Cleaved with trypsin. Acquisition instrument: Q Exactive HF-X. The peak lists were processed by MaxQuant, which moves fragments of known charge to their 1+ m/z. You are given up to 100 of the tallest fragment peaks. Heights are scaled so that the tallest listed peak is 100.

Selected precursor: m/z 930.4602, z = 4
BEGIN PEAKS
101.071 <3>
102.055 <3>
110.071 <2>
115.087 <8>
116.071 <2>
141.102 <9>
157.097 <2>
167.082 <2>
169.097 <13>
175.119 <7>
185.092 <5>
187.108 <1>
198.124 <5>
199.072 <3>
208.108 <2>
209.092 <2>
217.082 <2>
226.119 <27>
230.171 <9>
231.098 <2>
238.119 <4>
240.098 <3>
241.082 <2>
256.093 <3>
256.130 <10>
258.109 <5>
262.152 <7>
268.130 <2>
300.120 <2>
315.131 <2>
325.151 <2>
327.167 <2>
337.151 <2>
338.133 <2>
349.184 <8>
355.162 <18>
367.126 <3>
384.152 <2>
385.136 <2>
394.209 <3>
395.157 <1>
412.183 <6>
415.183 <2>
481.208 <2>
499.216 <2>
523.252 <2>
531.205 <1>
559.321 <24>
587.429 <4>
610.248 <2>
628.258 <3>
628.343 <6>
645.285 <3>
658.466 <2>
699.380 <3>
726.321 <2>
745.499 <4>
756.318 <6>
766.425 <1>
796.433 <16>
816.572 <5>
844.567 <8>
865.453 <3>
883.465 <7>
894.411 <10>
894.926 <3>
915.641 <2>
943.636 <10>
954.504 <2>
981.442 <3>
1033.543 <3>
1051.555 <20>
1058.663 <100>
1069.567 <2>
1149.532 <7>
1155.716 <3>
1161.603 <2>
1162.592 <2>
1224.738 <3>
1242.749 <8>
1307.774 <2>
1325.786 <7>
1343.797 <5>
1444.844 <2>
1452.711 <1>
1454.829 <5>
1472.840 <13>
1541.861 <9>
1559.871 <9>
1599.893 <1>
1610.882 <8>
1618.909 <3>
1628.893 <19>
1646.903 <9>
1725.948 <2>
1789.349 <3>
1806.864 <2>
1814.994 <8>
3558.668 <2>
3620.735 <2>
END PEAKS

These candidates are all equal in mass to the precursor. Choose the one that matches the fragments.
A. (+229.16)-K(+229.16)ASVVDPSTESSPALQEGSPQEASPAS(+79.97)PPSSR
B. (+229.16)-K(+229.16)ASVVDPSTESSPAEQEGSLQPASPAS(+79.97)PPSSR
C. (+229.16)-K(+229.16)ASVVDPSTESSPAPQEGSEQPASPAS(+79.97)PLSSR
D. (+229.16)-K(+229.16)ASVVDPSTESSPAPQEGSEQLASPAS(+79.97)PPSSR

C
b and y ion matches: 16 for A, 16 for B, 21 for C and 17 for D.

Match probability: 0.99
Ions assigned: 101.071 imm Q, 102.055 imm E, 141.102 internal PA-CO, 157.097 internal PS-CO, 167.082 internal PS-H2O, 169.097 internal PA, 175.119 y1, 185.092 internal PS, 187.108 internal SV, 198.124 internal PQ-CO, 199.072 internal ES-H2O, 217.082 internal ES, 226.119 internal PQ, 230.171 cleaved tag, 231.098 internal TE, 238.119 internal SPA-H2O, 240.098 internal QE-H2O, 256.130 internal SPA, 258.109 internal QE, 262.152 y2, 300.120 internal DPS, 315.131 internal QEG, 327.167 internal ASPA, 337.151 internal PQE-H2O, 349.184 y3, 355.162 internal PQE, 394.209 internal PAPQ, 412.183 internal PQEG, 415.183 internal PSTE, 499.216 internal PQEGS, 523.252 internal PAPQE, 559.321 y5, 587.429 b1, 628.258 internal PQEGSE, 628.343 y6-H3PO4, 658.466 b2, 699.380 y7-H3PO4, 726.321 y6, 745.499 b3, 796.433 y8-H3PO4, 816.572 a4, 844.567 b4, 883.465 y9-H3PO4, 894.411 y8, 915.641 a5, 943.636 b5, 954.504 y10-H3PO4, 981.442 y9, 1051.555 y11-H3PO4, 1058.663 b6, 1149.532 y11, 1155.716 b7, 1224.738 b8-H2O, 1242.749 b8, 1325.786 b9-H2O, 1343.797 b9, 1444.844 a10, 1452.711 y15-H3PO4, 1454.829 b10-H2O, 1472.840 b10, 1541.861 b11-H2O, 1559.871 b11, 1618.909 a12, 1628.893 b12-H2O, 1646.903 b12, 1725.948 b13-H2O, 1806.864 y18-H3PO4, 1814.994 b14